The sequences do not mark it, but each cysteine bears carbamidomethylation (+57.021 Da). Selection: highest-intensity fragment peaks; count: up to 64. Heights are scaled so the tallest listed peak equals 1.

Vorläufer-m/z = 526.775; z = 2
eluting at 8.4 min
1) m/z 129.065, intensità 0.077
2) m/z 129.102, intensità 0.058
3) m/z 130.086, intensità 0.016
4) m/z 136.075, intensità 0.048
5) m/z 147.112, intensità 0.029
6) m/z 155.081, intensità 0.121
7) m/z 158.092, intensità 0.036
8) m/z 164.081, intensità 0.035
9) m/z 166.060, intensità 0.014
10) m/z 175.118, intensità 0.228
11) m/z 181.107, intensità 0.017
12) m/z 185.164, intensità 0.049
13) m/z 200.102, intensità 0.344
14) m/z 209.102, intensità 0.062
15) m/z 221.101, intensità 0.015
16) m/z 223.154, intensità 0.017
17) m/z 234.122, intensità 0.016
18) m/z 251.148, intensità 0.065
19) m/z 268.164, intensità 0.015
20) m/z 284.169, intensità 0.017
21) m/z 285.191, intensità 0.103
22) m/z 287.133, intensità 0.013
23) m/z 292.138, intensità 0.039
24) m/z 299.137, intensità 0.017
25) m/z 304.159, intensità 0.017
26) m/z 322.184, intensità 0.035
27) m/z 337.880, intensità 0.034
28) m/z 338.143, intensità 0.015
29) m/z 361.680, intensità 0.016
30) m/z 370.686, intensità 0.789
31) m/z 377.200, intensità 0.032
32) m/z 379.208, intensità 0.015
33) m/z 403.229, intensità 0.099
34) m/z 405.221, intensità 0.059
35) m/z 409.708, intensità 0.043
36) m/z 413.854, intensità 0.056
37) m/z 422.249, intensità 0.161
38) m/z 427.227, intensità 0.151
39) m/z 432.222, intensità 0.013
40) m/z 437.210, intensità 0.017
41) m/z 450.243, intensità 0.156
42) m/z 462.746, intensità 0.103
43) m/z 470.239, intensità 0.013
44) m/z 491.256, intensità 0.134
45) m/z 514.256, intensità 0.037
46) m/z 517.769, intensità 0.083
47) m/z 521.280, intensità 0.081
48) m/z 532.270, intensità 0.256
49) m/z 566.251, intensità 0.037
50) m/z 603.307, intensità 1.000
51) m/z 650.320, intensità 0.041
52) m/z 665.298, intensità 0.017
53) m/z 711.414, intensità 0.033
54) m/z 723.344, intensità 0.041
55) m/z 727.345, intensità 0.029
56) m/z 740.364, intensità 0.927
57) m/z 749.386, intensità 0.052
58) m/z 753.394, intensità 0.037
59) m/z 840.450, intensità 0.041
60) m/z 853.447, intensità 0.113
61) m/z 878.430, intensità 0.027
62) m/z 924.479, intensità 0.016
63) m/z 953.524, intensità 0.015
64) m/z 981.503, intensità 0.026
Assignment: AGALHAQ[+0.9840]VER
Reliability: 0.99
Modified residues: deamidation on Q7 | Theoretical neutral mass: 1051.5411 Da | Taxon: Homo sapiens | Measured neutral mass: 1051.535 Da
Peak identities: 175.118: y1, 304.159: y2, 403.229: y3, 532.270: y4, 603.307: y5, 740.364: y6, 370.686: y6 2+, 853.447: y7, 427.227: y7 2+, 924.479: y8, 462.746: y8 2+, 981.503: y9, 491.256: y9 2+, 129.065: b2, 200.102: b3, 450.243: b5, 521.280: b6, 650.320: b7, 749.386: b8, 878.430: b9, 158.092: y1-NH3, 287.133: y2-NH3, 514.256: y4-H2O, 723.344: y6-NH3, 361.680: y6-H2O 2+, 422.249: a5, 517.769: p-H2O 2+, 181.107: internal HA-CO, 209.102: internal HA, 223.154: internal LH-CO, 251.148: internal LH, 322.184: internal ALH, 338.143: internal HAQ[+0.9840], 379.208: internal GALH, 437.210: internal HAQ[+0.9840]V

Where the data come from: This one is from Homo sapiens. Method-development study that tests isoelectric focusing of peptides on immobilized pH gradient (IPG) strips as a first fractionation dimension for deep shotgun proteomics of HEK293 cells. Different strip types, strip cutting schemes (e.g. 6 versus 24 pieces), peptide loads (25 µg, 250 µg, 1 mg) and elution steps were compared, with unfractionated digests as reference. Conditions of this sample: run type: fraction series; strain: HEK293; material: cells; dose: 1 mg peptide; fraction: 05. For digestion, trypsin was used. Spectra were acquired by HCD fragmentation.